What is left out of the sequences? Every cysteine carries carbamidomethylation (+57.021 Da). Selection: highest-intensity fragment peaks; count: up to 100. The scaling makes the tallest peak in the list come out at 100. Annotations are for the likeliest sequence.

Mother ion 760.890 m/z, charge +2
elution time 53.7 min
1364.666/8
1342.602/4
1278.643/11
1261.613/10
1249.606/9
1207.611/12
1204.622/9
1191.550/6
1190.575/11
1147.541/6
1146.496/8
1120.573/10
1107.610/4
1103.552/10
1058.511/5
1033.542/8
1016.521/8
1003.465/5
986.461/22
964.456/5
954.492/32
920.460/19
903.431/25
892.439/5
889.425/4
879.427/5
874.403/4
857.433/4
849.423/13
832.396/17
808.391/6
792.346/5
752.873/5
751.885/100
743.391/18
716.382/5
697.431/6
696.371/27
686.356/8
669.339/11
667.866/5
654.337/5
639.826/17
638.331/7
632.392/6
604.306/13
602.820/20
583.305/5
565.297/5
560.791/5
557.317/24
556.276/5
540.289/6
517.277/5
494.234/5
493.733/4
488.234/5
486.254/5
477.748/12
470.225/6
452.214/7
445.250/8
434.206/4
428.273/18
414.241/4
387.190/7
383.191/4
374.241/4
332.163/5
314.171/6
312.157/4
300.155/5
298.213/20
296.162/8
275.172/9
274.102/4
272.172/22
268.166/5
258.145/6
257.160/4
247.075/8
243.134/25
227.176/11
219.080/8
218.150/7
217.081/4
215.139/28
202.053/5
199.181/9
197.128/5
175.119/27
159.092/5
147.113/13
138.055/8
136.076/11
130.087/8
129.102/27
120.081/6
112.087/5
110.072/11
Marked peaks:
175.119	y1 +R
272.172	y2 +P
428.273	y3 +R
557.317	y4 +E
686.356	y5 +E
849.423	y6 +Y
920.460	y7 +A
1033.542	y8 +L
517.277	y8^2
1120.573	y9 +S
560.791	y9^2
1207.611	y10 +S
604.306	y10^2
1278.643	y11 +A
639.826	y11^2
696.371	y12^2 +L
243.134	b2 +EL
314.171	b3 +A
488.234	b5 +SS
964.456	b9
1249.606	b11 +ER
540.289	y4-17
832.396	y6-17
903.431	y7-17
452.214	y7-17^2
1016.521	y8-17
1103.552	y9-17
1190.575	y10-17
1261.613	y11-17
296.162	b3-18
383.191	b4-18
470.225	b5-18
583.305	b6-18
215.139	a2
751.885	precursor-18^2
112.087	R-17 immonium
136.076	Y immonium
Assignment: ELASSLAYEERPR
Probability: 0.99
Mods: none
Calculated mass: 1519.7631 Da
Matched intensity: 53%
Bonds covered: 12 of 12
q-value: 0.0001
Stretches of unproven order: none

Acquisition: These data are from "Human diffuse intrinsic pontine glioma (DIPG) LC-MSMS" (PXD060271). Source species: Homo sapiens. Sample details: material: cells; extract: anti-Flag immunoprecipitation. The protease here was trypsin. Instrument: Q Exactive HF; fragmentation: HCD.